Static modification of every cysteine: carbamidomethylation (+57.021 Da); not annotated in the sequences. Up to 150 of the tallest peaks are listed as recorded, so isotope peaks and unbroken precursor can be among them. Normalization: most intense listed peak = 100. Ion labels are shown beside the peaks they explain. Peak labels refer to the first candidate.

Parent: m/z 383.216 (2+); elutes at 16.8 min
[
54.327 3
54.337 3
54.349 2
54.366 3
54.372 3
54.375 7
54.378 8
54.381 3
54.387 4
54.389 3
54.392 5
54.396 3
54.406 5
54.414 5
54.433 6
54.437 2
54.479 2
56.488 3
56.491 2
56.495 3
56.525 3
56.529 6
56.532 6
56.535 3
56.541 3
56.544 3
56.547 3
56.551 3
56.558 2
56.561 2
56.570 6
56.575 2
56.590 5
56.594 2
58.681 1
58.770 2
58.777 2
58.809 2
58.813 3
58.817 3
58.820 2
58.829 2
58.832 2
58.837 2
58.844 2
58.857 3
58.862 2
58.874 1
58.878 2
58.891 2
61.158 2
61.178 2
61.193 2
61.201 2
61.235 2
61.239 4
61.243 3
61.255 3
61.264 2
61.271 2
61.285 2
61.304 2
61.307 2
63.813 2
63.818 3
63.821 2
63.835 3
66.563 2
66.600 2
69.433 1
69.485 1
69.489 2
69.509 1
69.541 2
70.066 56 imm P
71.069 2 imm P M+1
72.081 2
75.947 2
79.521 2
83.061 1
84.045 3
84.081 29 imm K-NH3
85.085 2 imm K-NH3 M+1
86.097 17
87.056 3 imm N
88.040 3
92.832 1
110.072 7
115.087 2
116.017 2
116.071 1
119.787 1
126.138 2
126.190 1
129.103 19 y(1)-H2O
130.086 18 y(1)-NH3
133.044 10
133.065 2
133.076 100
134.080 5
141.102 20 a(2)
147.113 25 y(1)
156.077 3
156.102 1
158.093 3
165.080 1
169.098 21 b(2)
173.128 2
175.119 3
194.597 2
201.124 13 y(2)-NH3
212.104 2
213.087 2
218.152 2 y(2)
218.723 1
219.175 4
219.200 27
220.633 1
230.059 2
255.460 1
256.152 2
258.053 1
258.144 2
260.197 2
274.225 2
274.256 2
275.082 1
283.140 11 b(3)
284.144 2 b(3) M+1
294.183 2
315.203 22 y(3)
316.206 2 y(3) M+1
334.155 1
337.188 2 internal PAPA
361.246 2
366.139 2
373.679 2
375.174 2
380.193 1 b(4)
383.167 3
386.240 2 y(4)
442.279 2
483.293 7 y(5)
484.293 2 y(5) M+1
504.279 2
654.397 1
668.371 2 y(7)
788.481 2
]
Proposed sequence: PANPAPAK [moderate]
Neutral mass: 764.417 Da

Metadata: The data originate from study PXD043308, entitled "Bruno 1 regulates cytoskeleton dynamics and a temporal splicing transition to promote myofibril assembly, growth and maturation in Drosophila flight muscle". Sample source (organism): Drosophila melanogaster. Digestion of the proteins employed trypsin. Fragment spectra were generated by HCD and measured on Q Exactive HF.